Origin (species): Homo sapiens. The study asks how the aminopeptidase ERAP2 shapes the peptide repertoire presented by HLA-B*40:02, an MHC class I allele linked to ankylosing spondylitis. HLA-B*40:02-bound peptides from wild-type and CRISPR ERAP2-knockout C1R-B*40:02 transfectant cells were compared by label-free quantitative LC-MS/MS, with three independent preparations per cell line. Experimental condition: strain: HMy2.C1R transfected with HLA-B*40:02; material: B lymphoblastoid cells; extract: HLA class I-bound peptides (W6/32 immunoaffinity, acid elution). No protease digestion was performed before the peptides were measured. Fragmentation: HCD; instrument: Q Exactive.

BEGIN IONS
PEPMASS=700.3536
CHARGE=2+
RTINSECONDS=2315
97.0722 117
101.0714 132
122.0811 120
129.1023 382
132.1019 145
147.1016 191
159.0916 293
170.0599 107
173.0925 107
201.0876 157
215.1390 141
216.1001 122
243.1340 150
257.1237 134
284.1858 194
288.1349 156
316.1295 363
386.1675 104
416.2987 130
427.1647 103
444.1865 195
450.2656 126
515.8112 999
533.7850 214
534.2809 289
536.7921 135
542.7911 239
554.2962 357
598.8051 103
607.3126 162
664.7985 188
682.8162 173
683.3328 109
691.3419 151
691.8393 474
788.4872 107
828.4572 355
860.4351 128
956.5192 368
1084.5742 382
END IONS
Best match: WEQQEPGERKL 99%
PTMs: none
Formula: C61H94N18O20
Theoretical neutral mass: 1398.6892 Da
Share of listed intensity explained: 52%
Protein match: Ribosome biogenesis protein BOP1 (BOP1, Q14137)
Residues: 330-340
Organism: Homo sapiens
Residues whose order the peaks leave open: E5-E8, R9-K10
Identified fragments: y1 (132.1019) | y3 (416.2987) | y7 (828.4572) | y8 (956.5192) | y9 (1084.5742) | y9 2+ (542.7911) | y10 2+ (607.3126) | b2 (316.1295) | b3 (444.1865) | y9-H2O 2+ (533.7850) | y9-NH3 2+ (534.2809) | y10-NH3 2+ (598.8051) | b3-NH3 (427.1647) | a2 (288.1349) | precursor-H2O 2+ (691.3419) | precursor-NH3 2+ (691.8393) | internal QQ (257.1237) | internal EQQ (386.1675) | Imm-Q (101.0714) | Imm-W (159.0916)